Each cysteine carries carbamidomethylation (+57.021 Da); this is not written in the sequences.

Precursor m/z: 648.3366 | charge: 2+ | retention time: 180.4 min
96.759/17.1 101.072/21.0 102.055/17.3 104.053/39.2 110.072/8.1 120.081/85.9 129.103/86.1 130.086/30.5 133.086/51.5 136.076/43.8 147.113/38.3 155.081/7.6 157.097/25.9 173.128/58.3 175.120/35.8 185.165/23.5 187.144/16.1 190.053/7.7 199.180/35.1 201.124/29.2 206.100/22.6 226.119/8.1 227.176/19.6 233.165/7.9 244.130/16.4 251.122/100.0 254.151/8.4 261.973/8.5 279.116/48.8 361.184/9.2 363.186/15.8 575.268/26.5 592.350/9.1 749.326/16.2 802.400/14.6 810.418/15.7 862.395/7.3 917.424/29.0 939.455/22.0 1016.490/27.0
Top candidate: GVSLEAM(ox)GQLFK
How sure: 99%
Runners-up: none found
Molecular formula: C57H94N14O18S | Precursor mass error: -0.4 ppm | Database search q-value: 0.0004 | Order not shown by the fragments: G1-V2, A6-M7, G8-F11
Interpreted peaks:
101.07  imm. Q
102.06  imm. E
104.05  imm. M
120.08  imm. F
129.10  a2+
130.09  y1-NH3+
147.11  y1+
157.10  b2+
226.12  b3-H2O+
244.13  b3+
592.35  y5+
810.42  y7+
939.46  y8+
Probably co-isolated: MFVDLNPDSEK, charge 2, m/z 647.80; its peaks: b2+ 279.12, y3+ 363.19, y5+ 575.27, y7+ 802.40, y8+ 917.42, y9+ 1016.49

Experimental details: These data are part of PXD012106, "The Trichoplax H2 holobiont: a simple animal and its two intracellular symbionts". The sample under study is from Trichoplax sp. H2. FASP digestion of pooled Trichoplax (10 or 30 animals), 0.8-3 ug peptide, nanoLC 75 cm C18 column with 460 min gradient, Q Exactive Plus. Sample conditions: material: whole animals. Enzyme: trypsin. Acquired with HCD fragmentation.